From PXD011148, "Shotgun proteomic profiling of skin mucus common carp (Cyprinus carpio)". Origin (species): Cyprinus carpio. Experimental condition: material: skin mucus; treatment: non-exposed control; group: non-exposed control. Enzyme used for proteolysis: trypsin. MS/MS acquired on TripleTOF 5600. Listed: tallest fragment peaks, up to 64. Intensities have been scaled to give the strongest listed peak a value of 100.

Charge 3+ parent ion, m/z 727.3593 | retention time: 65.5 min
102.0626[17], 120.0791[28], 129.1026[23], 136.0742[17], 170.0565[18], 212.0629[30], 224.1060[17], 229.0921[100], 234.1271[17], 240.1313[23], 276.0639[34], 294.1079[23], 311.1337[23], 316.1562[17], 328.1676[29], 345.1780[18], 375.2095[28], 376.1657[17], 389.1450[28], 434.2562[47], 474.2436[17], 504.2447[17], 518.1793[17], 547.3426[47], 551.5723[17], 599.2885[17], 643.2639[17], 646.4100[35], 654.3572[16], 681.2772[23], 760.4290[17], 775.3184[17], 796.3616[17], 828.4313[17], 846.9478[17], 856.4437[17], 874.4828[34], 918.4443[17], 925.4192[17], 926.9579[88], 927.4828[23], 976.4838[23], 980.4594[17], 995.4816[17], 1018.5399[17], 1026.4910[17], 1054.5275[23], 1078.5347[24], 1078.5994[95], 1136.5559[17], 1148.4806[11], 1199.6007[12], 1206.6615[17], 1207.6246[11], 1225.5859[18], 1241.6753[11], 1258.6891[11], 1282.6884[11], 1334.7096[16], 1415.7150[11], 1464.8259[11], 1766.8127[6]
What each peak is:
ion	m/z
y4	434.2562
y5 +I	547.3426
y6 +V	646.4100
y8 +NN	874.4828
y10 +GF	1078.5994
y11 +K	1206.6615
y15^2	846.9478
y16^2 +C[Carbamidomethyl]	926.9579
y17^2 +V	976.4838
b2 +NN	229.0921
b3 +V	328.1676
y1-H2O	129.1026
y16-NH3^2	918.4443
b2-NH3	212.0629
b3-NH3	311.1337
int(C[Carbamidomethyl]D)	276.0639
int(C[Carbamidomethyl]DL)	389.1450
Imm-F	120.0791
Interpretation: NNVC[Carbamidomethyl]DLEEKGFNNVISSLK
How sure: 99%
Calculated monoisotopic mass: 2179.0579 Da | Precursor mass error: -0.9 ppm | Explained intensity: 49% | Bond coverage: 9 of 18 | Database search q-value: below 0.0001 | Order not shown by the fragments: D5-E8, G10-F11, S16-K19